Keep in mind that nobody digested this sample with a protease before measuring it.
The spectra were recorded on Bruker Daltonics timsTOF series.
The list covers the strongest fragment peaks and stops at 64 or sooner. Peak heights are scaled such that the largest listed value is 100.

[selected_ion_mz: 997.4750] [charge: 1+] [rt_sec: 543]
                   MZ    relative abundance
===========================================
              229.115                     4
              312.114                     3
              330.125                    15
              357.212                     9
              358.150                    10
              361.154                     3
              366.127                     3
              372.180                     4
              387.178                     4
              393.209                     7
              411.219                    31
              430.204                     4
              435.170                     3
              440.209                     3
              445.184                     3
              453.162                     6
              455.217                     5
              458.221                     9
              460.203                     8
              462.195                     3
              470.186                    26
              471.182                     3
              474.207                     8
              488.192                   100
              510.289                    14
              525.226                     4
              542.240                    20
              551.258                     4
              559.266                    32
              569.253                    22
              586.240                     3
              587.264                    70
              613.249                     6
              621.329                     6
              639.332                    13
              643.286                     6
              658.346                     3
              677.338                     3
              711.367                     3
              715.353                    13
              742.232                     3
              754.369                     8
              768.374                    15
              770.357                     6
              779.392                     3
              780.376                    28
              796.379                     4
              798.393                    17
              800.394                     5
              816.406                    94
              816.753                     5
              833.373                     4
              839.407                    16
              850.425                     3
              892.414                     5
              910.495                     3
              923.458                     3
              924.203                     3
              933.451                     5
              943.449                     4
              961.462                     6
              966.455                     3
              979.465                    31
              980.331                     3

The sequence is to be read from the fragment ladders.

Neutral mass 996.468 Da (precursor m/z 997.4750, 1+).

y ladder, starting at 19.018 for water plus a proton, read from the C-terminus:
y(n) 411.219: +392.201 = a gap, not read here
y(n) 510.289: +99.070 = V
y(n) 639.332: +129.043 = E
y(n) 768.374: +129.042 = E
y(n) 839.407: +71.033 = A
MH+ exceeds the last y ion by 158.07, corresponding to tentatively A + S, or G + T, order unknown

b ladder from the N-terminus, baseline proton = 1.007:
b(n) 488.192: +487.185 = a gap, not read here
b(n) 587.264: +99.072 = V
b(n) 715.353: +128.089 = K
b(n) 816.406: +101.053 = T
(MH+ - H2O) less the final b ion: 163.06 = Y

Combined: [158.07 Da]AEEVKTY. These steps give only the mass of each gap.

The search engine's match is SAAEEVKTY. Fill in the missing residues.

SA accounts for the 158.07 gap (calc. 158.069).
The peptide's calculated mass is 996.476 Da.

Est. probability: 99%
Assignments: {"229.12": "internal EV", "312.11": "internal AEE-H2O", "330.13": "internal AEE", "357.21": "internal EVK", "393.21": "y3-H2O", "411.22": "y3", "460.20": "a5", "470.19": "b5-H2O", "471.18": "b5-H2O M+1", "488.19": "b5", "510.29": "y4", "559.27": "a6", "569.25": "b6-H2O", "587.26": "b6", "639.33": "y5", "715.35": "b7", "768.37": "y6", "798.39": "b8-H2O", "816.41": "b8", "839.41": "y7", "979.47": "prec-H2O"}